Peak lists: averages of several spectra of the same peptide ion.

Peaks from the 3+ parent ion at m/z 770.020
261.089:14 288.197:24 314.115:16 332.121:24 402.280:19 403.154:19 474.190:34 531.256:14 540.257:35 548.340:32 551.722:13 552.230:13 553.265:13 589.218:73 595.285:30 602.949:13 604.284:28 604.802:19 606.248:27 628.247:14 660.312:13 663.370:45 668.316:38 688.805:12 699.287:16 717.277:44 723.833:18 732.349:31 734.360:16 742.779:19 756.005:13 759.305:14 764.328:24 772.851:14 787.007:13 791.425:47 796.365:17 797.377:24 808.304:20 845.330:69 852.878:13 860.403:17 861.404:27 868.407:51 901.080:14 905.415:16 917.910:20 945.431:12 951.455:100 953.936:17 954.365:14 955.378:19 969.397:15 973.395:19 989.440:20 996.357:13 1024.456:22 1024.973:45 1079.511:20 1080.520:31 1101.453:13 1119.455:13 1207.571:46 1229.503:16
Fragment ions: b2 261.089, y2 288.197, b3-H2O 314.115, b3 332.121, b4 403.154, b5 474.190, y8-H2O^2+ 531.256, y8^2+ 540.257, y4 548.340, b6 589.218, y9-H2O^2+ 595.285, y9^2+ 604.284, y5 663.370, y10^2+ 668.316, b7 717.277, y11-NH3^2+ 723.833, y11^2+ 732.349, parent-NH3^3+ 764.328, y6 791.425, y12^2+ 796.365, b8 845.330, y13^2+ 860.403, y14^2+ 917.910, y7 951.455, b9-H2O 955.378, b9 973.395, y17^2+ 1024.456, y17^2+ M+1 1024.973, y8 1079.511, b10 1101.453, y9 1207.571, b11 1229.503
Assignment: MEAAADQQQQQQC(cam)QDFLIR, probability 99%
Modifications: carbamidomethylation on C13
Molecular formula: C94H150N30O34S2
Explained intensity: 64%
Cleavages seen: 15 of 18
Stretches of unproven order: M1-E2, F16-L17, I18-R19

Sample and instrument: Sampled organism(s): Zea mays. MS/MS fragmentation: CID.